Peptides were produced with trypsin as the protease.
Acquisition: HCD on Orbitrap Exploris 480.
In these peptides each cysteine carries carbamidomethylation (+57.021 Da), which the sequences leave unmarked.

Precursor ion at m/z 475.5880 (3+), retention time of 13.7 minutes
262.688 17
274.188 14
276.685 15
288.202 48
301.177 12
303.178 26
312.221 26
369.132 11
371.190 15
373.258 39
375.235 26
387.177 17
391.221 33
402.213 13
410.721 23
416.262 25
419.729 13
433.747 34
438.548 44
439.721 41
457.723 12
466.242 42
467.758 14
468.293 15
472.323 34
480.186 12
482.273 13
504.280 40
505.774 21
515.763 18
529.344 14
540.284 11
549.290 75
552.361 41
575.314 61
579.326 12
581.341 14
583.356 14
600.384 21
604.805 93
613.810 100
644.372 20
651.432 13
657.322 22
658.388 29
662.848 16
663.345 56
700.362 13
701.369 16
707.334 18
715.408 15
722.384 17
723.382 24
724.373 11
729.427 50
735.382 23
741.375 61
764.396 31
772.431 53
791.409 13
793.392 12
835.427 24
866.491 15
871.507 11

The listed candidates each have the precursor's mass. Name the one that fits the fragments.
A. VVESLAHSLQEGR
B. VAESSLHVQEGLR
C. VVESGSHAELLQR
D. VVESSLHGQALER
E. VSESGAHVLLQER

C; VVESGSHAELLQR.

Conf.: near certain
Fragment ions: 613.810 [y11(2+)], 604.805 [y11-H2O(2+)], 549.290 [y10(2+)], 663.345 [y12(2+)], 729.427 [y6], 433.747 [y7(2+)], 658.388 [y5], 303.178 [y2], 416.262 [y3], 505.774 [y9(2+)], 866.491 [y7], 529.344 [y4], 540.284 [y10-H2O(2+)]
Probably co-isolated: KRPAVVGDQVVVR (3+), giving 274.188 [y2], 373.258 [y3], 472.323 [y4], 552.361 [b5], 600.384 [y5], 651.432 [b6], 715.408 [y6], 772.431 [y7], 871.507 [y8]